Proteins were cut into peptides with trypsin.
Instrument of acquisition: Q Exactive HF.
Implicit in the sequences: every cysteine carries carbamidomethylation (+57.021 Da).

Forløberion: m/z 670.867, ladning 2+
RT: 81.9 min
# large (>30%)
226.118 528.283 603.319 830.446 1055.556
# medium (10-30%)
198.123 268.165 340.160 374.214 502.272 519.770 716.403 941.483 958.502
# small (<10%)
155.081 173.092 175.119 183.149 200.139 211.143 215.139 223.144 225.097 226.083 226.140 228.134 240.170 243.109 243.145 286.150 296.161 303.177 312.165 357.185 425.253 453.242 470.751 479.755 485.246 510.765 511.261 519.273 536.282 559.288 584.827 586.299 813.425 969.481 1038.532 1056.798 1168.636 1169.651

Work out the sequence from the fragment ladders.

Precursor m/z 670.867, charge 2+, neutral mass 1339.719 Da.

Reading the y ions from the C-terminus, with water plus a proton (19.018) as the start:
y1 175.119: +156.101 = R
y2 303.177: +128.058 = Q
y3 374.214: +71.037 = A
y4 502.272: +128.058 = Q
y5 603.319: +101.047 = T
y6 716.403: +113.084 = L/I
y7 830.446: +114.043 = N
y8 958.502: +128.056 = Q
y9 1055.556: +97.054 = P
y10 1168.636: +113.080 = L/I
From the last y ion to the intact peptide (MH+): 172.09 = a gap consistent with A + T

That gives [172.09 Da]LPQNLTQAQR; these steps do not settle the rest. Each L may be isoleucine.

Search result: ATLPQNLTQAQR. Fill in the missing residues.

172.09: AT, 172.085 by calculation
The peptide's calculated mass is 1339.721 Da.

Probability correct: 0.99
Fragment annotation:
155.081,b2-H2O
173.092,b2
175.119,y1
183.149,internal-LP-CO
198.123,internal-PQ-CO
200.139,internal-NL-CO
211.143,internal-LP
215.139,internal-TL
226.118,internal-PQ
228.134,internal-NL
243.109,internal-QN
268.165,b3-H2O
286.150,y2-NH3
303.177,y2
340.160,internal-PQN
357.185,y3-NH3
374.214,y3
453.242,internal-LPQN
470.751,y8-H2O^2
479.755,y8^2
485.246,y4-NH3
502.272,y4
519.273,y9-H2O^2
519.770,y9-NH3^2
528.283,y9^2
584.827,y10^2
586.299,y5-NH3
603.319,y5
716.403,y6
813.425,y7-NH3
830.446,y7
941.483,y8-NH3
958.502,y8
1038.532,y9-NH3
1055.556,y9
1168.636,y10